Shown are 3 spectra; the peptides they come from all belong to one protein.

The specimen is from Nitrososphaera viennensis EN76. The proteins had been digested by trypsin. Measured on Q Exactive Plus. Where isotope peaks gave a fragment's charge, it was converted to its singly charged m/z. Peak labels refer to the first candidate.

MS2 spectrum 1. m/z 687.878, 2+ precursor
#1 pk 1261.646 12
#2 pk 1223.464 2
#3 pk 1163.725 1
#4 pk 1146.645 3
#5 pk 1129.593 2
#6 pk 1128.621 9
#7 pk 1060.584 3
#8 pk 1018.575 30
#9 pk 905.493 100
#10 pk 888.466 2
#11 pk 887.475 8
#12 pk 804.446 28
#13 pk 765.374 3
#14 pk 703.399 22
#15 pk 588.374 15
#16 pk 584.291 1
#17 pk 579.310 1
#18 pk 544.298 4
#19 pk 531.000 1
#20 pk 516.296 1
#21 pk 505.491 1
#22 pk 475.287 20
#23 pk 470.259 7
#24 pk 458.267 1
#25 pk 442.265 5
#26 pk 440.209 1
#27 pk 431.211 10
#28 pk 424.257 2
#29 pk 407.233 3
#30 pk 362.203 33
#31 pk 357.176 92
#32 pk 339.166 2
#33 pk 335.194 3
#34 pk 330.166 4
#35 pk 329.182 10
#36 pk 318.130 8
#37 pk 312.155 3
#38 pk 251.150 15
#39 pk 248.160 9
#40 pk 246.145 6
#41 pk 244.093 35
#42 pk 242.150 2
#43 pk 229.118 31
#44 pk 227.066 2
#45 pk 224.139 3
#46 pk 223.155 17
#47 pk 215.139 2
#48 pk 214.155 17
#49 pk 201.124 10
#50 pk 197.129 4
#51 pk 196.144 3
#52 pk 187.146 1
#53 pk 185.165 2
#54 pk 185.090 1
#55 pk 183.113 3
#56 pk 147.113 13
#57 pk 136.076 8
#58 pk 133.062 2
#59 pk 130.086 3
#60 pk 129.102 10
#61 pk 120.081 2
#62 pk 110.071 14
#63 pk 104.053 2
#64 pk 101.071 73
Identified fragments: 147.113: y1 +K, 248.160: y2 +T, 362.203: y3 +N, 475.287: y4 +I, 588.374: y5 +I, 703.399: y6 +D, 804.446: y7 +T, 905.493: y8 +T, 1018.575: y9 +I, 1146.645: y10 +Q, 229.118: b2 +ID, 357.176: b3 +Q, 470.259: b4 +I, 129.102: y1-H2O, 130.086: y1-NH3, 887.475: y8-H2O, 888.466: y8-NH3, 1128.621: y10-H2O, 339.166: b3-H2O, 201.124: a2, 329.182: a3, 442.265: a4, 187.146: IT-CO internal, 197.129: IT-H2O internal, 214.155: QI-CO internal, 215.139: IT internal, 242.150: QI internal, 244.093: DQ internal, 312.155: TDI-H2O internal, 318.130: TTD internal, 330.166: TDI internal, 431.211: ITTD internal, 101.071: immonium Q
Likeliest peptide: IDQITTDIINTK (high)

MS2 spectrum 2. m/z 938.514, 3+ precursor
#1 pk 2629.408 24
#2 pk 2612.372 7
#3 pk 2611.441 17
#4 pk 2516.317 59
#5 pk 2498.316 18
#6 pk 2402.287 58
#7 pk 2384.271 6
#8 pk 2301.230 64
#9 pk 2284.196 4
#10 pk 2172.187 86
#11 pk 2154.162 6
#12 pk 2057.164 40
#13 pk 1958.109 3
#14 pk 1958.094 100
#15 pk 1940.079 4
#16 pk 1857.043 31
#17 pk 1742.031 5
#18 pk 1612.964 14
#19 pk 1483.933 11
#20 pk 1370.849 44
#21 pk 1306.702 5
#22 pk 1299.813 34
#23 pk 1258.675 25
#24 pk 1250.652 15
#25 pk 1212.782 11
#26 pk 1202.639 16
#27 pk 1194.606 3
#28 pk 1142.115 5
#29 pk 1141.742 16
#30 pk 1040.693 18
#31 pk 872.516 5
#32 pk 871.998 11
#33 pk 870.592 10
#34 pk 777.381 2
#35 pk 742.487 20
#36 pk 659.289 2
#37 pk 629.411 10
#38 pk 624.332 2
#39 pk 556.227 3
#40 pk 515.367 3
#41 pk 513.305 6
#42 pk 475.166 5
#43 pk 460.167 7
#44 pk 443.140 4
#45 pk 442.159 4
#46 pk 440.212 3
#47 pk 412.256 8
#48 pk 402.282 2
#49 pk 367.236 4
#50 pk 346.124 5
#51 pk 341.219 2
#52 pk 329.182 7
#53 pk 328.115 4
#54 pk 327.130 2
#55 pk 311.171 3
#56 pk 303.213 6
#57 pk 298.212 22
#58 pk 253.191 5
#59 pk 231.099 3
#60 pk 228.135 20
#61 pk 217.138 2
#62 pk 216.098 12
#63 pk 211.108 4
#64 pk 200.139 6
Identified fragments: 303.213: y2 +RK, 402.282: y3 +V, 515.367: y4 +I, 629.411: y5 +N, 742.487: y6 +I, 870.592: y7 +K, 1040.693: y9 +GL, 1141.742: y10 +T, 1212.782: y11 +A, 1299.813: y12 +S, 1370.849: y13 +A, 1483.933: y14 +I, 1612.964: y15 +E, 1742.031: y16 +E, 1857.043: y17 +D, 1958.094: y18 +T, 2057.164: y19 +V, 2172.187: y20 +D, 2301.230: y21 +E, 2402.287: y22 +T, 2516.317: y23 +N, 1258.675: y23(2+), 2629.408: y24 +L, 298.212: b3 +ALL, 412.256: b4 +N, 513.305: b5 +T, 1940.079: y18-H2O, 2154.162: y20-H2O, 2284.196: y21-NH3, 1142.115: y21-H2O(2+), 2384.271: y22-H2O, 2498.316: y23-H2O, 2612.372: y24-NH3, 1306.702: y24-NH3(2+), 624.332: b6-H2O, 200.139: LN-CO internal, 216.098: NT internal, 228.135: LN internal, 231.099: TE internal, 311.171: LNT-H2O internal, 328.115: TED-H2O internal, 329.182: LNT internal, 341.219: LLN internal, 346.124: TED internal, 460.167: NTED internal, 475.166: TDEE internal
Likeliest peptide: ALLNTEDVTDEEIASATGLKINIVRK (high)

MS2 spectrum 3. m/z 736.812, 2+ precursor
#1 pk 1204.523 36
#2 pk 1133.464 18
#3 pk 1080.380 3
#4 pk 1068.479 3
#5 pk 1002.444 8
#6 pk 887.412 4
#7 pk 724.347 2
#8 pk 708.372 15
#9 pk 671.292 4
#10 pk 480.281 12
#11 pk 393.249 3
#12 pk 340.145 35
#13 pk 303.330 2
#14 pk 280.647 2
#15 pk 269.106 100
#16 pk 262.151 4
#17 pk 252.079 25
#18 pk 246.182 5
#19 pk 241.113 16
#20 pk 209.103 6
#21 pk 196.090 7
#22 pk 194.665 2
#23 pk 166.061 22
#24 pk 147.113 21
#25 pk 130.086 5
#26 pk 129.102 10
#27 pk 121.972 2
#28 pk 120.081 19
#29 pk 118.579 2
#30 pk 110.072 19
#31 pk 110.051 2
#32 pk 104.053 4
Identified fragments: 147.113: y1 +K, 246.182: y2 +V, 393.249: y3 +F, 480.281: y4 +S, 724.347: y6 +ED, 887.412: y7 +Y, 1002.444: y8 +D, 1133.464: y9 +M, 1204.523: y10 +A, 671.292: y11(2+) +H, 269.106: b2 +MH, 340.145: b3 +A, 1080.380: b9, 129.102: y1-H2O, 130.086: y1-NH3, 241.113: a2, 209.103: HA internal, 104.053: immonium M, 110.072: immonium H, 120.081: immonium F
Likeliest peptide: MHAMDYEDSFVK (high)

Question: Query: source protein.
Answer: Transcription factor E (tfe, A0A060HLC0).

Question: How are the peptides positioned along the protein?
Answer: MHAMDYEDSFVK (1-12), ALLNTEDVTDEEIASATGLKINIVRK (28-53), IDQITTDIINTK (161-172).

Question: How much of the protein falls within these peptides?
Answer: 50/229 residues (22%).